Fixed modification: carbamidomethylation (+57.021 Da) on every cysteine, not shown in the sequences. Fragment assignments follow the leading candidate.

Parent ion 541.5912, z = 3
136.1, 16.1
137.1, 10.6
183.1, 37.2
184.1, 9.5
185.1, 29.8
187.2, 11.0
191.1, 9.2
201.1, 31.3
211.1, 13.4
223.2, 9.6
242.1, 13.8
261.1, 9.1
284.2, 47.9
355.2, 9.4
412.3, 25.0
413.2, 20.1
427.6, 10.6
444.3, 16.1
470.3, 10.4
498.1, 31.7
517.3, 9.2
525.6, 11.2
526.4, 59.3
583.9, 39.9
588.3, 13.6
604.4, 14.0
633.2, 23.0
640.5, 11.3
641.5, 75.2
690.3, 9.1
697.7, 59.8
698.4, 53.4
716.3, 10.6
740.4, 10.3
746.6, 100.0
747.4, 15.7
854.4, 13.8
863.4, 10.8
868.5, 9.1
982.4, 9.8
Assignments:
185.1 y1
284.2 y2
412.3 y6²⁺
526.4 y8²⁺
583.9 y9²⁺
641.5 y10²⁺
697.7 y11²⁺
746.6 y12²⁺
498.1 y12³⁺
517.3 y8-H2O²⁺
211.1 b2-H2O
201.1 a2
Proposed sequence: MPLDDLDR(+10.01)EDEVR(+10.01) - confident, 99%
Monoisotopic mass: 1621.7521 Da | Precursor error: -0.2 ppm | Cleavages seen: 8 of 12 | Protein: Nuclear pore complex protein Nup107 (NUP107, P57740) | Location: 333-345 | Taxon: Homo sapiens | Residues the ladder does not order: L6-D7, R8-E11

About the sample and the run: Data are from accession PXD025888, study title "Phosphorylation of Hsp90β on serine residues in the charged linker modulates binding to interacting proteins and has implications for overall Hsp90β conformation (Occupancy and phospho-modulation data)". Origin (species): Homo sapiens. What were the spectra measured on? Orbitrap Fusion. MS2 resolution: low (0.5 m/z tolerance).